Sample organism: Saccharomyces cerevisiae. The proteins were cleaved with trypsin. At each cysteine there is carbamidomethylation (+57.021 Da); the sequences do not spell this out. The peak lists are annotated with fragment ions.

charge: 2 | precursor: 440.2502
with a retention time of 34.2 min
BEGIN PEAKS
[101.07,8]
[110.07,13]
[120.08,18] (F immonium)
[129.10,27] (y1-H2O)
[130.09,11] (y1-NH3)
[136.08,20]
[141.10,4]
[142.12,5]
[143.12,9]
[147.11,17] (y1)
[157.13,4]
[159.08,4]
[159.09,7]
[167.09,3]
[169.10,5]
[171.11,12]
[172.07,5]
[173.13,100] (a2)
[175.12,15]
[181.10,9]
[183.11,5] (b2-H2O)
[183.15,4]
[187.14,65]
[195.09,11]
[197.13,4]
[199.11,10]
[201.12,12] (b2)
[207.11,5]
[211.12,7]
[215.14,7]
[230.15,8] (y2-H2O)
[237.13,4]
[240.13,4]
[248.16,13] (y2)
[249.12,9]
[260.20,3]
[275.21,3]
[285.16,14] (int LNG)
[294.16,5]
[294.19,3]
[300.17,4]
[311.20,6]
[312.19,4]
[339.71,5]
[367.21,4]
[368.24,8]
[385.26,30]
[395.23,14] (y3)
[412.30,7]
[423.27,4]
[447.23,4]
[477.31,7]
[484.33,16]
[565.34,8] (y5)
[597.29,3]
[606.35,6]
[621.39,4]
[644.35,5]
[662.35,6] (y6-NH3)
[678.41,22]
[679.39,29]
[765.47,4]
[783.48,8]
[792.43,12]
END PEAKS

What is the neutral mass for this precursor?
A neutral mass of 878.486 Da follows from (m/z − 1.00728) × 2.

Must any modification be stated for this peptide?
No modification to report.

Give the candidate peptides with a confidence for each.
SLNGLFTK
Conf.: 99%

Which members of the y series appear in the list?
y1, y2, y3 and y5.

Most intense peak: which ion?
The annotation at m/z 173.13 is a2, which stands for the first 2 residues (SL), charge 1+, minus CO.